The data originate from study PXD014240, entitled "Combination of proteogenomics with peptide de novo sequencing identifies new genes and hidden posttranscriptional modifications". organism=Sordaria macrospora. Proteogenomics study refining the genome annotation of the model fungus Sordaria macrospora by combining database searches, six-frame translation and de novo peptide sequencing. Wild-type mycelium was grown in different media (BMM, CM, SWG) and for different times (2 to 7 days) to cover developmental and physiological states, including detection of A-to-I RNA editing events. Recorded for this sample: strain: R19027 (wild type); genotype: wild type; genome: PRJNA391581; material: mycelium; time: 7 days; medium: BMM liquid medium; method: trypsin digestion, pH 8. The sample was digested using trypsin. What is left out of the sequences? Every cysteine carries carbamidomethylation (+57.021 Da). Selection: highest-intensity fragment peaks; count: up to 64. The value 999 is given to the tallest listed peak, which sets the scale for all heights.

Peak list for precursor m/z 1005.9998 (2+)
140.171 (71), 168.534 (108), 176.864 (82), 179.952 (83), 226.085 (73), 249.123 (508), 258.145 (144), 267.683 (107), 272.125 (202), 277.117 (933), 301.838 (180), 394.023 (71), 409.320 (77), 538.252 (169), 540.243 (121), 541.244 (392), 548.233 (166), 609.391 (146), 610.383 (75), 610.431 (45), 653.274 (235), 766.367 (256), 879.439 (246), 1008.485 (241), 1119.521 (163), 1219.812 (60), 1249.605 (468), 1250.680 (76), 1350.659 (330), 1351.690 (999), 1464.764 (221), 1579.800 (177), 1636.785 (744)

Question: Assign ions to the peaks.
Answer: 249.123 a2+, 258.145 y2-H2O+, 272.125 int(VGD), 277.117 b2+, 538.252 y4+, 548.233 b5+, 653.274 y5+, 766.367 y6+, 879.439 y7+, 1008.485 y8+, 1119.521 y9-NH3+, 1350.659 y11+

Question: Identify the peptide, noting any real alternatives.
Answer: FEVGDITLQELIDDFEK
Match confidence: very high, 99%

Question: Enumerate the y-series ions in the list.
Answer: y4, y5, y6, y7, y8 and y11.